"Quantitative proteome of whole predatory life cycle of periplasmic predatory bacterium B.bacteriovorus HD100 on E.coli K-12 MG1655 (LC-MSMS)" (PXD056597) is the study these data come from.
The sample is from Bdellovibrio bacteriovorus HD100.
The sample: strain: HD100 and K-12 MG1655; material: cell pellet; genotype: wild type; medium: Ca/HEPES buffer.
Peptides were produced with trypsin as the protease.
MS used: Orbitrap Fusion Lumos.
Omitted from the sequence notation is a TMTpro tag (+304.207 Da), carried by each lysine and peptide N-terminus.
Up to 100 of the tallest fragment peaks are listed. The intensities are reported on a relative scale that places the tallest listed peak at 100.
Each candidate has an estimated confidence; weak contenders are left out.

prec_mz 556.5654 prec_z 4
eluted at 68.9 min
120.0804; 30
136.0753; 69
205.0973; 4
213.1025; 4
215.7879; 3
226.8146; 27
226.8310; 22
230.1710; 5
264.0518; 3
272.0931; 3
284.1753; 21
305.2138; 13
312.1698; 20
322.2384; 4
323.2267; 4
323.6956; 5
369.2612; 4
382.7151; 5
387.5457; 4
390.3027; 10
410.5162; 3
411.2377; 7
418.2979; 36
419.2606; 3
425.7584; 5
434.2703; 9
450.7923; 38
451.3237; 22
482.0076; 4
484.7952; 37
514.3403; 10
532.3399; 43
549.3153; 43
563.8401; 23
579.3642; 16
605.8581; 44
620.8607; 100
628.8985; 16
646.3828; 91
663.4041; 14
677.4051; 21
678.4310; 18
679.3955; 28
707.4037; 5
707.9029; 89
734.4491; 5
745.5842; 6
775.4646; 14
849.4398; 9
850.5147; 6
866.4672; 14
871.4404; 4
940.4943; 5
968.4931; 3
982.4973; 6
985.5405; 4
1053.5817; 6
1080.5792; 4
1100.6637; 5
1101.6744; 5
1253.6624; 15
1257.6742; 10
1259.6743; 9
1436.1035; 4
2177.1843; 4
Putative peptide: INNYGFIETPYRK 0.99
Modified residues: only the fixed ones
Monoisotopic mass: 2222.2345 Da
Precursor mass error: -0.9 ppm
Intensity explained: 53%
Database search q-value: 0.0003
From protein: DNA-directed RNA polymerase subunit beta (rpoB, Q6MJ09)
Protein positions: 604-616
Residues whose order the peaks leave open: P10-R12
Explained peaks:
Imm-F	120.0804
Imm-Y	136.0753
int(GF)	205.0973
intact tag	305.2138
a1	390.3027
b1	418.2979
y4-NH3(2+)	425.7584
y4(2+)	434.2703
y1	451.3237
y5(2+)	484.7952
b2	532.3399
y6(2+)	549.3153
y7(2+)	605.8581
b3	646.3828
y8(2+)	679.3955
y9(2+)	707.9029
b5-NH3	849.4398
y4-NH3	850.5147
b5	866.4672